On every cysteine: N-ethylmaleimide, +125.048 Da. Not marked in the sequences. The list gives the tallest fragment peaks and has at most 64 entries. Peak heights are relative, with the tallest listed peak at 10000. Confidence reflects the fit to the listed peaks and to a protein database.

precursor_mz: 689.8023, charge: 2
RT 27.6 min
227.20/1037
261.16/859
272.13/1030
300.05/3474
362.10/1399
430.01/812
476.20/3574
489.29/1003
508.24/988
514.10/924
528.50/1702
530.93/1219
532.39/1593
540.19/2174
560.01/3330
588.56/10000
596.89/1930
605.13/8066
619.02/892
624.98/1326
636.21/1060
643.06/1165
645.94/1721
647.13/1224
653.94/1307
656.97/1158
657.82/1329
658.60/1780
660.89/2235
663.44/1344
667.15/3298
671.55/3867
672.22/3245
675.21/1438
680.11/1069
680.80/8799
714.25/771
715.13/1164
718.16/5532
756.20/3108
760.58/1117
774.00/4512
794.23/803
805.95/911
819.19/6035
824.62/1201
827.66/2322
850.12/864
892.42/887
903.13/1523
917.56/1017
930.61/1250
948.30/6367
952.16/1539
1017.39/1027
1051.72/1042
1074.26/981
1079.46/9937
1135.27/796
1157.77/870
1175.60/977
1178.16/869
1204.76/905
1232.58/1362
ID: ACMETLENGTGK, probability 0.99
Modified residues: only the fixed ones; Chemical formula: C55H91N15O22S2; Mass error: -0.3 ppm; Intensity explained: 51%; Bonds covered: 8 of 11; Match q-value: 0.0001; Stretches of unproven order: A1-C2, T10-K12
Explained peaks: 1079.46 y10, 680.80 precursor-H2O^2+, 605.13 y6, 948.30 y9, 819.19 y8, 718.16 y7, 774.00 b6, 476.20 y5, 300.05 b2, 560.01 b4, 756.20 b6-H2O, 660.89 b5, 540.19 y10^2+, 903.13 b7, 362.10 y4, 643.06 b5-H2O, 1017.39 b8, 1074.26 b9

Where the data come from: Digest: trypsin. Fragmentation by CID; spectra measured on Orbitrap Fusion Lumos. Fragment tolerance: 0.5 m/z.